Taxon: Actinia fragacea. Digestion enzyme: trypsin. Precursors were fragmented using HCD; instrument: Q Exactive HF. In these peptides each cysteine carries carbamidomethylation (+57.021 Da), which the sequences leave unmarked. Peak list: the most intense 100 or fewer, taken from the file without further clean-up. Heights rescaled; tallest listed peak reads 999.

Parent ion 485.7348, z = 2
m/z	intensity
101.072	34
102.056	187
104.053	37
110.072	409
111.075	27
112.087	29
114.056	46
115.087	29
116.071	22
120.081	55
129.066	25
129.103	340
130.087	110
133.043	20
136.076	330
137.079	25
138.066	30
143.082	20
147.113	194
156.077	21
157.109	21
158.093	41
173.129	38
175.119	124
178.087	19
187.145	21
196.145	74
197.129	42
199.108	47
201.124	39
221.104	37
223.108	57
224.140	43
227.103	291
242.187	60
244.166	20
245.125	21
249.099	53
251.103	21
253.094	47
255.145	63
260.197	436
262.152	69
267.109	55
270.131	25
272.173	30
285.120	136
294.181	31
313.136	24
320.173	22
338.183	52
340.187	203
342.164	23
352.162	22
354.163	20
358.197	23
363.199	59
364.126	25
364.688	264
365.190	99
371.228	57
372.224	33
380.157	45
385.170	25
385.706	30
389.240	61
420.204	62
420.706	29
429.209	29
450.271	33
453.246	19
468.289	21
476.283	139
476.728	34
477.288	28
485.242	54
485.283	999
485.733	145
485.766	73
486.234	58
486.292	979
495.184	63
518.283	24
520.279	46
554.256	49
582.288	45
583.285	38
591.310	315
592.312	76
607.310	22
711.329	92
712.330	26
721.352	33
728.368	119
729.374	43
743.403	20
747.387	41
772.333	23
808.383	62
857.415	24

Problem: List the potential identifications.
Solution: (ac)-AEHDLTSR
Posterior probability: 0.99

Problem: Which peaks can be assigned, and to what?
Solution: 175.119 [y1] | 262.152 [y2] | 363.199 [y3] | 476.283 [y4] | 591.310 [y5] | 728.368 [y6] | 364.688 [y6++] | 857.415 [y7] | 429.209 [y7++] | 114.056 [b1] | 380.157 [b3] | 495.184 [b4] | 157.109 [y1-H2O] | 158.093 [y1-NH3] | 245.125 [y2-NH3] | 420.204 [y7-H2O++] | 352.162 [a3] | 476.728 [precursor-H2O++] | 485.733 [precursor++] | 102.056 [E immonium] | 110.072 [H immonium] | 112.087 [R-NH3 immonium] | 111.075 [H immonium iso1] | 365.190 [y6++ iso1] | 420.706 [y7-H2O++ iso1] | 477.288 [y4 iso1] | 486.234 [precursor++ iso1] | 592.312 [y5 iso1] | 729.374 [y6 iso1]

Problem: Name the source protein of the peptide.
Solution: Eukaryotic translation initiation factor 3 subunit E (LOC116297784, A0A6P8I350, Actinia tenebrosa), residues 2 to 9.

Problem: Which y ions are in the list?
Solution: y1, y2, y3, y4, y5, y6 and y7.

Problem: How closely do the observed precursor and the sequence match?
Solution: The computed m/z is 485.7331; the error is therefore +3.6 ppm.